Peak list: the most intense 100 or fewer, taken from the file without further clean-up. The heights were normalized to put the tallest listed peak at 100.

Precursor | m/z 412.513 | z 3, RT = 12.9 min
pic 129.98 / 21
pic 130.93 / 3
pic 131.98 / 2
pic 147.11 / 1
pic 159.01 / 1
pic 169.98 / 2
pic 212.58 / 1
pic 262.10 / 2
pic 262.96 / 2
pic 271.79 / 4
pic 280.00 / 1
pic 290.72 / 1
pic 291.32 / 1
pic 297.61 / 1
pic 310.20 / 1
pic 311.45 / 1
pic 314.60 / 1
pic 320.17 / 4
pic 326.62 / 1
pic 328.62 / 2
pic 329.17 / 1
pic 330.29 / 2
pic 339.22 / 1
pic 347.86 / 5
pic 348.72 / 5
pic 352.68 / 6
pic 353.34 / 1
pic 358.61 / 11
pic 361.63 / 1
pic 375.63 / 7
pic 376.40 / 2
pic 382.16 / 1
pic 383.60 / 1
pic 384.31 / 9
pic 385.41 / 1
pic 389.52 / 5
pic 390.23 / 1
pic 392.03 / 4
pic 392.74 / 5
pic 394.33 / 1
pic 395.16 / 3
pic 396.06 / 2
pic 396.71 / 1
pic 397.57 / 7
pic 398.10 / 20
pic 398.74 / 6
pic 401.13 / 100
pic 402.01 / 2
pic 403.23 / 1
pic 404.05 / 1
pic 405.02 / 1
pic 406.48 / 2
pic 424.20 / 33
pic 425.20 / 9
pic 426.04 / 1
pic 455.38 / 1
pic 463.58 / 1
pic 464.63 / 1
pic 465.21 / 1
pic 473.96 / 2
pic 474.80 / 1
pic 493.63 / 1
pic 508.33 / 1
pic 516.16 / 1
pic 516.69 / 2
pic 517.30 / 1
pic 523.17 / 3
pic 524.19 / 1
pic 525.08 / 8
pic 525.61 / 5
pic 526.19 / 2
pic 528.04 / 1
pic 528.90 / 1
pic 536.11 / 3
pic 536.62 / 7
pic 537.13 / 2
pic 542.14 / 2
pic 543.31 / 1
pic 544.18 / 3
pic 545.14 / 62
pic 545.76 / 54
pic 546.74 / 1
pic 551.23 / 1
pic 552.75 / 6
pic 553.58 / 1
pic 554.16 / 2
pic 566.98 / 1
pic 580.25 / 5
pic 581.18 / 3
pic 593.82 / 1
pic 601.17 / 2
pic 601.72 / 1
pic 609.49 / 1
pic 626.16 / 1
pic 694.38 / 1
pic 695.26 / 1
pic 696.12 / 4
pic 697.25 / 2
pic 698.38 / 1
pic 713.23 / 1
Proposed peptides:
  WCHDNGVNYK 99%
PTMs: none
Cleavages seen: 5 of 9
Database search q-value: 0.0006
Protein's organism: Homo sapiens
Observed mass: 1234.517 Da
Stretches of unproven order: W1-D4, N8-Y9
Peak identities:
424.20,y3
523.17,y4
580.25,y5
347.86,y6^2
328.62,b5^2
545.14,b9^2
129.98,y1-NH3
398.10,b7-NH3^2 or b7-H2O^2
525.08,y9^2 or b4-NH3
425.20,y3 13C
524.19,y4 13C

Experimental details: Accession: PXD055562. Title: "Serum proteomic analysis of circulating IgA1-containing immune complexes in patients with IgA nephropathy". The sample derives from Homo sapiens. Recorded for this sample: material: blood serum; extract: polymeric IgA1 fraction. Proteolysis was carried out with trypsin. Mass spectrometer used: LTQ Orbitrap Velos. Expect fragment mass errors of up to 0.5 m/z.